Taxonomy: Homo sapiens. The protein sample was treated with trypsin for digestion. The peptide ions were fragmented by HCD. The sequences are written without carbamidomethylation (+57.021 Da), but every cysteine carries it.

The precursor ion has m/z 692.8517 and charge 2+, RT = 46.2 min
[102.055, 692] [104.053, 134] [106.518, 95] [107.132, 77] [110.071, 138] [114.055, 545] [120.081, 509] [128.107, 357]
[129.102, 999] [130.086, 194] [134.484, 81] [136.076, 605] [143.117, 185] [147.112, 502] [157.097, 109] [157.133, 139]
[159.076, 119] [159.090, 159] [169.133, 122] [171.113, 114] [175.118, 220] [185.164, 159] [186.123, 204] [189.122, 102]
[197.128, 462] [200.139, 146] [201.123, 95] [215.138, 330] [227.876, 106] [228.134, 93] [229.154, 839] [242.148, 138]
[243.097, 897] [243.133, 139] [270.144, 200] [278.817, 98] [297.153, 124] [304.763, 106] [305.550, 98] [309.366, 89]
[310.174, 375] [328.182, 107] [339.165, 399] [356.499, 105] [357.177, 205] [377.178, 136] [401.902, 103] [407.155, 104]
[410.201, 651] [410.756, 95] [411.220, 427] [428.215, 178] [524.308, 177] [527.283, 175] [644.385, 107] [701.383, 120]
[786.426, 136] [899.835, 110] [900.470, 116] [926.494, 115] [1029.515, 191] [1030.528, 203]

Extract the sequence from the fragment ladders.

At charge 2+, a precursor m/z of 692.8517 gives a neutral mass of 1383.689 Da.

y series, C-terminal end first, starting from the mass of water plus a proton (19.018):
y1 147.112: +128.094 = K
y2 310.174: +163.062 = Y
y3 411.220: +101.046 = T
y4 524.308: +113.088 = L/I
y6 786.426: +262.118 = a gap, perhaps V + Y
y7 900.470: +114.044 = N
y8 1029.515: +129.045 = E
Spacing between the final y ion and MH+: 355.18 = a gap, not read here

For the b series, read from the N-terminus and start from a proton (1.007):
b1 114.055: +113.048 = A with the terminal +42.01
b2 243.097: +129.042 = E

Across the two ladders, b 243.097 to the complement of y 1029.515: 113.09 = L/I

So far the sequence reads [Acetyl]-AELEN[gap 262.118]LTYK, with masses in place of the unread parts. L = Leu or Ile.

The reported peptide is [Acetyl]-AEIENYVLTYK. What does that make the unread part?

YV accounts for the 262.118 gap (calc. 262.132).
Calculated mass 1383.692 Da; observed 1383.689 Da.

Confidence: high, 99%
Ions assigned:
| m/z | ion |
|---|---|
| 102.055 | imm E |
| 114.055 | b1 |
| 129.102 | y1-H2O |
| 130.086 | y1-NH3 |
| 136.076 | imm Y |
| 147.112 | y1 |
| 243.097 | b2 |
| 310.174 | y2 |
| 328.182 | a3 |
| 339.165 | int IEN-H2O |
| 357.177 | int IEN |
| 377.178 | int NYV |
| 407.155 | int ENY |
| 411.220 | y3 |
| 524.308 | y4 |
| 786.426 | y6 |
| 900.470 | y7 |
| 1029.515 | y8 |